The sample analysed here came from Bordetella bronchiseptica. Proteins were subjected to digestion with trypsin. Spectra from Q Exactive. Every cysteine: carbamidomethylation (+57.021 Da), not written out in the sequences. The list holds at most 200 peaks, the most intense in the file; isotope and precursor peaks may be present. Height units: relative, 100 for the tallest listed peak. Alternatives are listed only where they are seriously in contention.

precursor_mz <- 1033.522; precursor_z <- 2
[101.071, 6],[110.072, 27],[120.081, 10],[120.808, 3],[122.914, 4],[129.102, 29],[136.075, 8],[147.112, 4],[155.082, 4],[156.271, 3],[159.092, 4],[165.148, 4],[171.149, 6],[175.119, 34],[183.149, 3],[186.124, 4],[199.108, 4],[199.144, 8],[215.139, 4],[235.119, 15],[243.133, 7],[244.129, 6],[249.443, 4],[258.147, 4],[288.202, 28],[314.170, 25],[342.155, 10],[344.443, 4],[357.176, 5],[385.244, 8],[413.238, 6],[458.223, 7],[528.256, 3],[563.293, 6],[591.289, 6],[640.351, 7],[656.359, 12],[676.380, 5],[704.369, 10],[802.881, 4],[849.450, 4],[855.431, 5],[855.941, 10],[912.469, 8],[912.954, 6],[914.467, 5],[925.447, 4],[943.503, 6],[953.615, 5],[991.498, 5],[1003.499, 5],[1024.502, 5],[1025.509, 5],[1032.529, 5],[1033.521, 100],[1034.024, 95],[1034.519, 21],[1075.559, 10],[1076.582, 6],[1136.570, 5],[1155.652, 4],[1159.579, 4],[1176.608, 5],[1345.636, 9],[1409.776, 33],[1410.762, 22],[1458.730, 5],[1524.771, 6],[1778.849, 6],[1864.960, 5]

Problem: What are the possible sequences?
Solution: {"LENPHLWTPEFREEIR": "confident"}

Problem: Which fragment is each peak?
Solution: 175.12 y1 | 288.20 y2 | 849.45 y6 | 1075.56 y8 | 1176.61 y9 | 855.43 y13^2 | 912.47 y14^2 | 243.13 b2 | 357.18 b3 | 591.29 b5 | 704.37 b6 | 991.50 b8 | 1778.85 b14 | 1159.58 y9-NH3 | 1345.64 y10-NH3 | 1458.73 y11-NH3 | 215.14 a2 | 563.29 a5 | 676.38 a6 | 1024.50 precursor-H2O^2 | 1033.52 precursor^2 | 110.07 imm(H) | 120.08 imm(F) | 159.09 imm(W) | 1034.02 precursor^2 M+1 | 1034.52 precursor^2 M+2